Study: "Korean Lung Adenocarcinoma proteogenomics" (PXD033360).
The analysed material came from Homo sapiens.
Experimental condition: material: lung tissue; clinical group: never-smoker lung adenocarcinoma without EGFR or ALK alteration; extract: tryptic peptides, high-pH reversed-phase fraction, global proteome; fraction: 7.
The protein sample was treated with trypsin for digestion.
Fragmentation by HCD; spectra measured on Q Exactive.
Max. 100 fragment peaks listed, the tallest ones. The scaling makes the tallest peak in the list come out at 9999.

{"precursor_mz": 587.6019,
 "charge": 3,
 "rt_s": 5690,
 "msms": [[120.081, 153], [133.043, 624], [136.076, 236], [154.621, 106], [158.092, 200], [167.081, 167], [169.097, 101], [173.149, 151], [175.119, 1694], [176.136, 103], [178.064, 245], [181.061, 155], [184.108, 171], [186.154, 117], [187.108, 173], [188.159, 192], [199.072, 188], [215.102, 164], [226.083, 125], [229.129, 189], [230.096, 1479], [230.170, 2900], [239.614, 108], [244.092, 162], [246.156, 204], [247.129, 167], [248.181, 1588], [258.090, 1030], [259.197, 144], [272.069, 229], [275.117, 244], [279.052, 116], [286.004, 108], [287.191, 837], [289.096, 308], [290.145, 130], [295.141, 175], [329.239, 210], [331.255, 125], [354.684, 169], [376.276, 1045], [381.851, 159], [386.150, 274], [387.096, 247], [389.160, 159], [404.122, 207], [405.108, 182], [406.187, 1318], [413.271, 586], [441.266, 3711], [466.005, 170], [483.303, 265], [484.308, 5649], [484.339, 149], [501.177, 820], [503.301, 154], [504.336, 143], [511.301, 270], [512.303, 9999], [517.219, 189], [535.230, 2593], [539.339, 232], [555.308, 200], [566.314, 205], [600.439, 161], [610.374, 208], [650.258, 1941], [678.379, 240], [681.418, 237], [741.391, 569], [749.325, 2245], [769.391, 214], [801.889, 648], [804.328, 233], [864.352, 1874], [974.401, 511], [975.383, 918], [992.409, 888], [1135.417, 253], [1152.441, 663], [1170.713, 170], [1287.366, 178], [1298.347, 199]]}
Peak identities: y1 175.12, y2 246.16, y3 406.19, y4 535.23, y5 650.26, y6 749.33, y7 864.35, y8 992.41, y9 1152.44, b1 287.19, b3 441.27, b4 512.30, b6 769.39, y1-NH3 158.09, y2-NH3 229.13, y3-NH3 389.16, y4-H2O 517.22, y8-H2O 974.40, y8-NH3 975.38, y9-NH3 1135.42, a1 259.20, a3 413.27, a4 484.31, a6 741.39, internal-AP 169.10, internal-DV-CO 187.11, internal-DV 215.10, internal-PC[Carbamidomethyl]-CO 230.10, internal-QD 244.09, internal-PC[Carbamidomethyl] 258.09, internal-C[Carbamidomethyl]Q 289.10, internal-PC[Carbamidomethyl]Q 386.15, internal-DEC[Carbamidomethyl]-H2O 387.10, internal-C[Carbamidomethyl]QD 404.12, internal-DEC[Carbamidomethyl] 405.11, internal-PC[Carbamidomethyl]QD 501.18, imm. C(cam) 133.04, intact tag 230.17
Best hit: [TMT6plex]-GPGAPC[Carbamidomethyl]QDVDEC[Carbamidomethyl]AR (confidence 99%)
Mass error: +1.0 ppm
Explained intensity: 81%
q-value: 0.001
Source protein: Latent-transforming growth factor beta-binding protein 4 (LTBP4, Q8N2S1)
Residues: 745-758
Species: Homo sapiens
Neutral mass: 1759.784 Da
Order not shown by the fragments: P2-G3